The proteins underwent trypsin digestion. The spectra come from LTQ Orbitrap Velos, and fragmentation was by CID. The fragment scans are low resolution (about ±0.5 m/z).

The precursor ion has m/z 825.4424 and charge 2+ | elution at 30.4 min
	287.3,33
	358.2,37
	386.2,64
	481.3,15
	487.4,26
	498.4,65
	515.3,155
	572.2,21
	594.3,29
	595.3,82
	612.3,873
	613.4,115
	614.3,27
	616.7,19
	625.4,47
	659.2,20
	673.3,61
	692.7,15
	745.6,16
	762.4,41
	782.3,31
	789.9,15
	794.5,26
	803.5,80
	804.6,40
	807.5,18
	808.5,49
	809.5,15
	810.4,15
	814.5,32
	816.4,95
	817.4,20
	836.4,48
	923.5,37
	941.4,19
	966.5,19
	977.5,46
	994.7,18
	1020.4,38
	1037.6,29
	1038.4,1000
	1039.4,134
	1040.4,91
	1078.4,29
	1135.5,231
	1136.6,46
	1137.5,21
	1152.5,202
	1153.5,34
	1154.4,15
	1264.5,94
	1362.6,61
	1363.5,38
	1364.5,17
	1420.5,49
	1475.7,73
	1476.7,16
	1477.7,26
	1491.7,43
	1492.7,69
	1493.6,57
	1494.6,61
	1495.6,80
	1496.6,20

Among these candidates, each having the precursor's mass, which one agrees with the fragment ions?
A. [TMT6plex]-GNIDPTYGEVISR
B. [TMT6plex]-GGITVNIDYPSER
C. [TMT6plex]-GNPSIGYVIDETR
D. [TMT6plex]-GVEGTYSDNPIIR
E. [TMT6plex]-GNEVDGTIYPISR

It's D: [TMT6plex]-GVEGTYSDNPIIR. Series b and y, matched ions: 5 for A, 3 for B, 6 for C, 18 for D and 4 for E.

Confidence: 0.99
Fragment ions:
ion	m/z
b1	287.3
a2	358.2
b2	386.2
a3	487.4
y4	498.4
b3	515.3
b4	572.2
y5-18	594.3
y5-17	595.3
y5	612.3
y5 13C	613.4
b5	673.3
a6	808.5
y7	814.5
precursor-18^2	816.4
b6	836.4
b7	923.5
y8	977.5
b8-18	1020.4
b8	1038.4
b8 13C	1039.4
y9	1078.4
y10	1135.5
y10 13C	1136.6
b9	1152.5
b9 13C	1153.5
y11	1264.5
b11	1362.6
b11 13C	1363.5
b12	1475.7
b12 13C	1476.7